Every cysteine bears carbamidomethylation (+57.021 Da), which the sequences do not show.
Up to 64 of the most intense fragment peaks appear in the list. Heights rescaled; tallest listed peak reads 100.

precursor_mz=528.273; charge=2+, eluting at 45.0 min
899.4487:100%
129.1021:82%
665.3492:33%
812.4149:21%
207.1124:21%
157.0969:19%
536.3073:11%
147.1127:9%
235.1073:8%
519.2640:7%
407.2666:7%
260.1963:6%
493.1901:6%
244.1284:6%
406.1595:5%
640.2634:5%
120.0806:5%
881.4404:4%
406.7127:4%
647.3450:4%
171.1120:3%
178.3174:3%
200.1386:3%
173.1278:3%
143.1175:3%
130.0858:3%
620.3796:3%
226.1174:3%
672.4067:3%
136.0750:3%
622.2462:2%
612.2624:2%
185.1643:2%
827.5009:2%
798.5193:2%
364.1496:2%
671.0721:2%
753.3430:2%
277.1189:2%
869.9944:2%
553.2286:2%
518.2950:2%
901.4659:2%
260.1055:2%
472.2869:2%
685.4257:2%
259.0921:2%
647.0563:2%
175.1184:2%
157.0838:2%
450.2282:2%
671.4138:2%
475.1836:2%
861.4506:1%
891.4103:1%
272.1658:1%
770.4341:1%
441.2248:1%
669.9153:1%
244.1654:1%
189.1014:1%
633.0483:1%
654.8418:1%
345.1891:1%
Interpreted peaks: 147.1127 y1 +K, 260.1963 y2 +L, 407.2666 y3 +F, 536.3073 y4 +E, 665.3492 y5 +E, 812.4149 y6 +F, 406.7127 y6^2, 899.4487 y7 +S, 450.2282 y7^2, 157.0969 b2 +GV, 244.1284 b3 +S, 130.0858 y1-NH3, 518.2950 y4-H2O, 647.3450 y5-H2O, 881.4404 y7-H2O, 441.2248 y7-H2O^2, 226.1174 b3-H2O, 129.1021 a2, 519.2640 prec-H2O^2, 207.1124 SF-CO internal, 235.1073 SF internal, 259.0921 EE internal, 277.1189 FE internal, 364.1496 SFE internal, 406.1595 FEE internal, 493.1901 SFEE internal, 553.2286 FEEF internal, 120.0806 Imm-F
Putative peptide: GVSFEEFLK [high, 99%]
Elemental formula: C50H74N10O15; Theoretical neutral mass: 1054.5335 Da; Bonds covered: 7 of 8

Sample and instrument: The proteins were cleaved with trypsin. Mass spectrometer: LTQ Orbitrap Elite. Fragmentation method: HCD.